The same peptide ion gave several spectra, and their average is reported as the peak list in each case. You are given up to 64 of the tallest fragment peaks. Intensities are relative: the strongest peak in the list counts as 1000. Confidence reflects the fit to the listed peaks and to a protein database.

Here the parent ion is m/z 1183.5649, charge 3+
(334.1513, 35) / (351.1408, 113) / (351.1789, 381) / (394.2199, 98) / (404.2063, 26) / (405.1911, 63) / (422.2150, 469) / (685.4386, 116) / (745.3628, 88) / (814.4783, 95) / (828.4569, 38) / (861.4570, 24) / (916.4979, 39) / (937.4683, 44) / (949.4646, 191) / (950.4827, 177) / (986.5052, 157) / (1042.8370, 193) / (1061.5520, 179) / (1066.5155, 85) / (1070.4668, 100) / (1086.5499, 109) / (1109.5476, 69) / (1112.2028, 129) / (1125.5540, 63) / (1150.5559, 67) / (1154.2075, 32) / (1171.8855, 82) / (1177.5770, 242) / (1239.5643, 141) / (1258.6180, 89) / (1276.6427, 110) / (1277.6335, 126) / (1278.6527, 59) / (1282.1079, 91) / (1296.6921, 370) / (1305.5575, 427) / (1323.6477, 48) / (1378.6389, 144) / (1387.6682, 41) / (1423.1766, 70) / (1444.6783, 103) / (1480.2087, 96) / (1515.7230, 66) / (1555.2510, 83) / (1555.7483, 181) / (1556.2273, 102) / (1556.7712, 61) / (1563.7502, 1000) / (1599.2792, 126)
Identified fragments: 334.1513 (b3-NH3), 351.1789 (b3), 394.2199 (a4), 404.2063 (b4-H2O), 405.1911 (b4-NH3), 422.2150 (b4), 986.5052 (y9), 1125.5540 (y20²⁺), 1150.5559 (y31³⁺), 1177.5770 (precursor-H2O³⁺), 1258.6180 (y22²⁺), 1277.6335 (y11), 1278.6527 (y11+i), 1282.1079 (b23²⁺), 1378.6389 (y24-NH3²⁺), 1387.6682 (y12-H2O), 1480.2087 (y26²⁺), 1515.7230 (y27²⁺), 1555.2510 (y28-H2O²⁺), 1555.7483 (y28-NH3²⁺), 1556.2273 (y28-NH3²⁺+i)
Best match: VNHAPAN[+0.9840]AQEHEAARPSPQHQYQPPYASAQPR (0.85)
Modified residues: deamidation on N7
Elemental formula: C153H226N50O49
Share of listed intensity explained: 38%
Order not shown by the fragments: N2-H3, N7-E10, H11-E12, A13-Q21, Y22-Q23, P24-R32

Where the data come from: The sample analysed here came from Escherichia coli. The method of fragmentation was HCD.